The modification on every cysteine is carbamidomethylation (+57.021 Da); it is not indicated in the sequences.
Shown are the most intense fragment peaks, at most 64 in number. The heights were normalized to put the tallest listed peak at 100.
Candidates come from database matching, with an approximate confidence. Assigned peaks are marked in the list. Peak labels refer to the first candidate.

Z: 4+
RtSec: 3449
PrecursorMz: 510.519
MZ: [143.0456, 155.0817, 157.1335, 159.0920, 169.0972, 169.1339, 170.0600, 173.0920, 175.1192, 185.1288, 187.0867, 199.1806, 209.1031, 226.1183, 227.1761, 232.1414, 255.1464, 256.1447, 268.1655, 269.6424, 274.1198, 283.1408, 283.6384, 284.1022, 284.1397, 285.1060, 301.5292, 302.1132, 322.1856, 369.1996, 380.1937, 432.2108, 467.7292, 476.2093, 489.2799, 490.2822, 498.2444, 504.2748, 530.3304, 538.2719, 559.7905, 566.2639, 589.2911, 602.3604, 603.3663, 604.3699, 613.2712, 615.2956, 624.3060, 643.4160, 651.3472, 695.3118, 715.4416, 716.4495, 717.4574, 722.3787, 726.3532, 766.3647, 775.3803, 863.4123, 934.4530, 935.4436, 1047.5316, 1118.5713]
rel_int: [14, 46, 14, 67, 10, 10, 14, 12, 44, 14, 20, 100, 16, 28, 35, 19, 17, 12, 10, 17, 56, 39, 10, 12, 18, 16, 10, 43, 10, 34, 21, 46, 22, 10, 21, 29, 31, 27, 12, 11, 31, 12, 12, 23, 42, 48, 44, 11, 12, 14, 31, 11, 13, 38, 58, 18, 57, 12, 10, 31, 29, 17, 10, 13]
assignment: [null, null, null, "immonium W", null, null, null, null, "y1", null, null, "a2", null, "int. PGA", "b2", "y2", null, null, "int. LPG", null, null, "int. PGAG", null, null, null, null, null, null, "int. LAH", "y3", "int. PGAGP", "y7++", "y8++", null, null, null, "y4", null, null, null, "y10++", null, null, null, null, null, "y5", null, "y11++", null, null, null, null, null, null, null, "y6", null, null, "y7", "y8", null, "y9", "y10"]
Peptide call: ILPGAGPWEALAHLDEHGR
Assignment confidence: secure
Explained intensity: 46%
Observed mass: 2038.047 Da

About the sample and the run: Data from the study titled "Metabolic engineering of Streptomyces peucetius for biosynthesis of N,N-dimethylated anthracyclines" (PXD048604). Material from Streptomyces peucetius subsp. caesius was analysed. Enzyme used for proteolysis: trypsin. Instrument: Q Exactive HF; fragmentation: HCD.